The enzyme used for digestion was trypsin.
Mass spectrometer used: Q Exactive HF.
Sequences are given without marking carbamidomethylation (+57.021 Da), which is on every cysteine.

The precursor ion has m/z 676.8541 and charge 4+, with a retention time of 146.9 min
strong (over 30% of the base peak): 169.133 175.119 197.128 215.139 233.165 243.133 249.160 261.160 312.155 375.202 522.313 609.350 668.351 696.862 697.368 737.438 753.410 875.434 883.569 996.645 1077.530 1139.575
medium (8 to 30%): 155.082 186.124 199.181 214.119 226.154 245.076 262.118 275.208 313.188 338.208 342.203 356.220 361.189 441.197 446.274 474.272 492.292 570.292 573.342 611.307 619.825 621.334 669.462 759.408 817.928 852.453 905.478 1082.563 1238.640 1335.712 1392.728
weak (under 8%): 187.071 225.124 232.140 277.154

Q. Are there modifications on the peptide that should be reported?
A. No reportable modification.

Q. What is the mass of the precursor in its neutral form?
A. 2703.387 Da = 4 × (m/z − 1.00728).

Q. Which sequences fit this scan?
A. IFNVVGEPVDELGPVGTEDKSPIHR
ID confidence: near certain, 99%
Lower-ranked matches: none

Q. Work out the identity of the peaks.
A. y13(2+) 13C at 697.368, y13(2+) at 696.862, int PV-28 at 169.133, int EL at 243.133, y12(2+) at 668.351, y16(2+) at 875.434, y10 at 1139.575, y6 at 737.438, y1 at 175.119, y5 at 609.350, b3 at 375.202, int EL-28 at 215.139, y4 at 522.313, y14(2+) at 753.410, b2 at 261.160, a2 at 233.165, int PVD at 312.155, int PV at 197.128, int DE at 245.076, b4 at 474.272, y10(2+) at 570.292, int EPVD at 441.197, b7 at 759.408, y7 at 852.453, int FN at 262.118, y9 at 1082.563, y15(2+) at 817.928, int NV at 214.119, int GP at 155.082, b5 at 573.342, int NV-28 at 186.124, y12 at 1335.712, y13 at 1392.728, int FNV at 361.189, y11 at 1238.640, y11-17(2+) at 611.307, y11(2+) at 619.825, int NVV at 313.188, a4 at 446.274, int EL-18 at 225.124, int GE at 187.071

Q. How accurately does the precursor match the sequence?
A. Calculated m/z: 676.8540; error: +0.2 ppm.